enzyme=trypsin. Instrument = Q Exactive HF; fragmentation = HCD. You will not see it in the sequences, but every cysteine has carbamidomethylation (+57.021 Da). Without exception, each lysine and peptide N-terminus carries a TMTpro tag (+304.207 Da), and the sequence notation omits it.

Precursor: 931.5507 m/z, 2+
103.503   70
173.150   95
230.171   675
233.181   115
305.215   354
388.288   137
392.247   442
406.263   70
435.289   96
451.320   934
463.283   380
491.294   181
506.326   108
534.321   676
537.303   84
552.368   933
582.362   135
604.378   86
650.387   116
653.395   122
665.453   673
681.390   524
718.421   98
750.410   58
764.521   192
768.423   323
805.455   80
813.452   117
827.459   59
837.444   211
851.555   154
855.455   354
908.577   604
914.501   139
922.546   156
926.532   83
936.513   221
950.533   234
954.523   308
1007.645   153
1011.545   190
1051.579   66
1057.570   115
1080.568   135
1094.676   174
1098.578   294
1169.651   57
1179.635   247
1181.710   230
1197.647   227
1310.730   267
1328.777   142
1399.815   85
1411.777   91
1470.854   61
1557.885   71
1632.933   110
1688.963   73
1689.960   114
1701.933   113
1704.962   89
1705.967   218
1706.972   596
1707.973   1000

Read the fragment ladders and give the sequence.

The 2+ precursor at m/z 931.5507 corresponds to a neutral mass of 1861.087 Da.

y-ion ladder, read starting at the C-terminus, from H2O plus a proton (19.018):
y1 451.320: +432.302 = K(+304.21)
y2 552.368: +101.048 = T
y3 665.453: +113.085 = L/I
y4 764.521: +99.068 = V
y5 851.555: +87.034 = S
y6 908.577: +57.022 = G
y7 1007.645: +99.068 = V
y8 1094.676: +87.031 = S
y9 1181.710: +87.034 = S
y10 1328.777: +147.067 = F
y11 1399.815: +71.038 = A
y12 1470.854: +71.039 = A
Subtract the last y ion from the whole peptide (MH+): 391.24 = S with the terminal +304.21

b series, reading in from the N-terminus, initial value a proton (1.007):
b1 392.247: +391.240 = S with the terminal +304.21
b2 463.283: +71.036 = A
b3 534.321: +71.038 = A
b4 681.390: +147.069 = F
b5 768.423: +87.033 = S
b6 855.455: +87.032 = S
b7 954.523: +99.068 = V
b8 1011.545: +57.022 = G
b9 1098.578: +87.033 = S
b10 1197.647: +99.069 = V
b11 1310.730: +113.083 = L/I
b12 1411.777: +101.047 = T
Remainder from the last b ion to MH+ minus water: 432.31 = K(+304.21)

We match the spectrum to SAAFSSVGSVITK, calculated mass 1861.081 Da. The steps do not tell L from I, so the letters chosen there are not shown by the ladders.

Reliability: 0.99
Annotated peaks: 451.320 y1 | 552.368 y2 | 665.453 y3 | 764.521 y4 | 851.555 y5 | 908.577 y6 | 1007.645 y7 | 1094.676 y8 | 1181.710 y9 | 1328.777 y10 | 1399.815 y11 | 1470.854 y12 | 392.247 b1 | 463.283 b2 | 534.321 b3 | 681.390 b4 | 768.423 b5 | 855.455 b6 | 954.523 b7 | 1011.545 b8 | 1098.578 b9 | 1197.647 b10 | 1310.730 b11 | 1411.777 b12 | 750.410 b5-H2O | 837.444 b6-H2O | 936.513 b7-H2O | 1080.568 b9-H2O | 1179.635 b10-H2O | 435.289 a2 | 506.326 a3 | 653.395 a4 | 827.459 a6 | 926.532 a7 | 1169.651 a10 | 922.546 precursor-H2O²⁺ | 305.215 tag ion